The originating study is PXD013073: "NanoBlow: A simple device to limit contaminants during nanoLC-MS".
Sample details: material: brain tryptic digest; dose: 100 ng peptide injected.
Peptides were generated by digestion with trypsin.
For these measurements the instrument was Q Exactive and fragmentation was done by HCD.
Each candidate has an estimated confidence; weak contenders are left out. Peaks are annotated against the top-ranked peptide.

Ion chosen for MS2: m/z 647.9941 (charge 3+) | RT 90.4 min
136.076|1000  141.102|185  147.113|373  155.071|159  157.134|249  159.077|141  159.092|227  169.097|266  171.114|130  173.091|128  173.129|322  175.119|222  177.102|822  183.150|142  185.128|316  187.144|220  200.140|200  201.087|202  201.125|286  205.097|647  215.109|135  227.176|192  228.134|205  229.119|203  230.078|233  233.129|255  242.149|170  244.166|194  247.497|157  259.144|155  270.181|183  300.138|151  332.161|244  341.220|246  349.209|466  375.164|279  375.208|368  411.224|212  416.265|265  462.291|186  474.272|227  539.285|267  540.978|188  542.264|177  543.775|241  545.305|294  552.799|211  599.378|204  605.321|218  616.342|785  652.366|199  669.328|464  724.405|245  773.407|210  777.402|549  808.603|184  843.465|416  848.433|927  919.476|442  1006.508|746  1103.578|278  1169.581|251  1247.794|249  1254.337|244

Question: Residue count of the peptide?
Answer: The peptide has 19 residues.

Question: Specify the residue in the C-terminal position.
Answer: Lysine, i.e. K.

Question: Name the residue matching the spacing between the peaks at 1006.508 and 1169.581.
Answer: Between the peaks lies a gap of 163.073, matching tyrosine (Y), for which the residue mass is 163.063.

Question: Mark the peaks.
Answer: 147.113: y1 +K; 349.209: y3 +TT; 462.291: y4 +L; 777.402: y7 +EDA; 848.433: y8 +A; 919.476: y9 +A; 1006.508: y10 +S; 1169.581: y11 +Y; 669.328: y13^2 +PA; 205.097: b2 +GF; 375.208: b4 +LG; 474.272: b5 +V; 605.321: b6 +M; 773.407: b8 +PA; 177.102: a2; 141.102: int PA-CO; 159.077: int SA; 169.097: int PA; 171.114: int LG; 173.091: int AE-CO; 201.087: int AE; 270.181: int LGV; 300.138: int MPA; 332.161: int PAY; 136.076: immonium Y

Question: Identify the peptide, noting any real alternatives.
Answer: GFLGVMPAYSAAEDALTTK, probability 99%
Likely also present: IAPLAEGALPYNLAELQR/3 at m/z 647.03, with 175.119: y1; 185.128: b2; 416.265: y3; 545.305: y4; 616.342: y5; 652.366: b7; 843.465: y7